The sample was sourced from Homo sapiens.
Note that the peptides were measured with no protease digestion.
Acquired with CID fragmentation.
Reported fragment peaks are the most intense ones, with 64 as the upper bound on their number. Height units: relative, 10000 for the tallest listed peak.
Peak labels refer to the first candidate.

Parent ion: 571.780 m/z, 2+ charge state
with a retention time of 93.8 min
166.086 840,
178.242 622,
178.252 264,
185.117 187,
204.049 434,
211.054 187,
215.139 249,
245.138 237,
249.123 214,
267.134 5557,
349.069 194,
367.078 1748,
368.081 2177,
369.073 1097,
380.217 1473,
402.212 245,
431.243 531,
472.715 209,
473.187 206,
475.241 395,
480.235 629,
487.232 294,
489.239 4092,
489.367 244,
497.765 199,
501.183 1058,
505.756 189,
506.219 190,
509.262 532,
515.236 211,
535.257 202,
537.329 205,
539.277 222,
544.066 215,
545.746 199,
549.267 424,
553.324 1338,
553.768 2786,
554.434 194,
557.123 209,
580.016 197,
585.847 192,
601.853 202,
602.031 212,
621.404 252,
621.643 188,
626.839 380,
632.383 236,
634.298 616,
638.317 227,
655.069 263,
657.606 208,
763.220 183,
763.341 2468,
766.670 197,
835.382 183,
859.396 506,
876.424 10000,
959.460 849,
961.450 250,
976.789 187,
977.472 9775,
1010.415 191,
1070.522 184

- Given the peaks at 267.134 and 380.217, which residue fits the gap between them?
  It works out to 113.083, which fits leucine or isoleucine (L/I) (residue mass 113.084).

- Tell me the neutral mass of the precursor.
  Subtract 1.00728 from the m/z and multiply the result by 2: 1141.545 Da.

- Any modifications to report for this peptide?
  None.

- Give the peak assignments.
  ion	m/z
y1 +F	166.086
y2 +T	267.134
y3 +I	380.217
y4 +E	509.262
b4	487.232
b5 +F	634.298
b6 +E	763.341
b7 +I	876.424
b8 +T	977.472
y2-18	249.123
y5-18	638.317
b7-17	859.396
b8-18	959.460
internal-IT	215.139

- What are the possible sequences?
  NPFQFEITF (confidence 99%)

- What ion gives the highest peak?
  m/z 876.424 is due to b7, that is, the first 7 residues (NPFQFEI), charge 1+.